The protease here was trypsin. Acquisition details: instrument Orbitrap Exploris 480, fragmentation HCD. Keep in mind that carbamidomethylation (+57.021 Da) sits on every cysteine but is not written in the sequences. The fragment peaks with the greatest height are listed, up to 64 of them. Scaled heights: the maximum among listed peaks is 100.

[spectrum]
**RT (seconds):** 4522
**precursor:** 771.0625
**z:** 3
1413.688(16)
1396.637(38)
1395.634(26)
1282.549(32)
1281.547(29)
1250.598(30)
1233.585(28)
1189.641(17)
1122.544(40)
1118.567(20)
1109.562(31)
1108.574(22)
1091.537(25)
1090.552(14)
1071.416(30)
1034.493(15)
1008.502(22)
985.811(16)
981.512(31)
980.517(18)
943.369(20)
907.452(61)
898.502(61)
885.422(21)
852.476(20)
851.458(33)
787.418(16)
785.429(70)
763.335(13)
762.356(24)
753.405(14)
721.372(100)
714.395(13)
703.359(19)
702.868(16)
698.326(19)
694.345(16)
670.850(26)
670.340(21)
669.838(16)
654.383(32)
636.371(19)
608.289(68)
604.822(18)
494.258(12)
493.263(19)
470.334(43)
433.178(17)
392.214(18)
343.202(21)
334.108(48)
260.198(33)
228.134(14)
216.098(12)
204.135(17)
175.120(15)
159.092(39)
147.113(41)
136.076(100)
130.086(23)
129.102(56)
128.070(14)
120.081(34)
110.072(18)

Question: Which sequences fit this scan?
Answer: KDVPITMIYGANTWIDTSTGK
Match confidence: 0.99

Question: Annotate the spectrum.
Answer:
y1-H2O 129.102
y1-NH3 130.086
Y immonium 136.076
y1 147.113
W immonium 159.092
y2 204.135
int NT 216.098
b3 343.202
y4 392.214
y5 493.263
y6 608.289
b6-H2O 636.371
b6 654.383
b13-NH3²⁺ 694.345
y13-H2O²⁺ 698.326
b13²⁺ 702.868
y7-H2O 703.359
y7 721.372
b7 785.429
b8 898.502
y8 907.452
y9 1008.502
y10 1122.544
b11 1189.641
y12-NH3 1233.585
y12 1250.598
y13-NH3 1396.637

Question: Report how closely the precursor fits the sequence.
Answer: The calculated m/z comes out at 771.0595, for an error of +3.9 ppm.